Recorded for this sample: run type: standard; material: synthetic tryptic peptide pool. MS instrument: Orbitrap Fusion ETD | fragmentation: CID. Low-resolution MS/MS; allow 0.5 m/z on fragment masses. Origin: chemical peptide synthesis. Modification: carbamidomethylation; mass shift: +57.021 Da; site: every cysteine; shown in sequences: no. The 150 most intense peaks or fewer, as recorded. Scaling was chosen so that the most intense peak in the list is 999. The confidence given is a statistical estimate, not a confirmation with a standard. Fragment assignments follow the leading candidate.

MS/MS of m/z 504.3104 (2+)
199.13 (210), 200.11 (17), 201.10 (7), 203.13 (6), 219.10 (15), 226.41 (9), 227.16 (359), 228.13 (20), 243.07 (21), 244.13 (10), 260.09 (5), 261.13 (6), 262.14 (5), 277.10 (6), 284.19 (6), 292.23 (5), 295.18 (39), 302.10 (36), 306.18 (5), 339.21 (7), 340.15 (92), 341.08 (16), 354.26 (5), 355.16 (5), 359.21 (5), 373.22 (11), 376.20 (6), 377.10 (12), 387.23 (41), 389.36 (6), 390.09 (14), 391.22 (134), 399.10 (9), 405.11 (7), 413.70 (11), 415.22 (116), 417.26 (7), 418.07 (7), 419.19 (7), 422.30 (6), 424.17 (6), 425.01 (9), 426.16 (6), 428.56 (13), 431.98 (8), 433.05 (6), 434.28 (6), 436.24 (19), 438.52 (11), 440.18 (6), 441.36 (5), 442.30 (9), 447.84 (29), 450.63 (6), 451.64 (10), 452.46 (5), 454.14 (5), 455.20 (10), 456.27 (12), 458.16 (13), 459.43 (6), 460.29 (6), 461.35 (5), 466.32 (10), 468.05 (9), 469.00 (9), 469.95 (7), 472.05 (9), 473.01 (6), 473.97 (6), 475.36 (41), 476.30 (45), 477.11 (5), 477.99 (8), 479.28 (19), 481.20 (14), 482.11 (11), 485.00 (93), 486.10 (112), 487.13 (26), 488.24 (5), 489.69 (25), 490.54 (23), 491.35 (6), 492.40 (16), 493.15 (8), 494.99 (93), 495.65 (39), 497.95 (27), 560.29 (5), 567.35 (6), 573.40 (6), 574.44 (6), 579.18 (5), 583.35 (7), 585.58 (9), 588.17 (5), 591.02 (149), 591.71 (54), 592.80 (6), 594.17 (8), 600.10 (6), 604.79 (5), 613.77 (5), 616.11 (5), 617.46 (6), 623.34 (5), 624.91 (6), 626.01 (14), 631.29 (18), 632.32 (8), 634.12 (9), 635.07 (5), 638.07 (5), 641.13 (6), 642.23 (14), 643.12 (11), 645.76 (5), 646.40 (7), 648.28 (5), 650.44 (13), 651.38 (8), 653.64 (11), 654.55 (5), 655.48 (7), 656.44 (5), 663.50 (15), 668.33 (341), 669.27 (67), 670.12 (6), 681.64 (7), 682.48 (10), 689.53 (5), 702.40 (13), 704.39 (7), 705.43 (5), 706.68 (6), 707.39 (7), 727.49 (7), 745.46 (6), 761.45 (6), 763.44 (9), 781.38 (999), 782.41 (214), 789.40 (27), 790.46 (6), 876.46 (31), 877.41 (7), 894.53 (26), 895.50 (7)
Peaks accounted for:
668.33 y6
781.38 y7 +I
391.22 y7++
894.53 y8 +L
447.84 y8++
227.16 b2 +LL
340.15 b3 +I
789.40 b7
199.13 a2
475.36 a4
494.99 precursor-H2O++
669.27 y6 M+1
782.41 y7 M+1
790.46 b7 M+1
895.50 y8 M+1
Sequence: LLIYKASSL
Confidence: confident
Modified residues: none; Elemental formula: C48H82N10O13; Theoretical neutral mass: 1006.6063 Da; Error: -0.0 ppm; Matched intensity: 59%; Backbone bonds with an ion: 4 of 8; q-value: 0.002; Specificity: one end was not made by the enzyme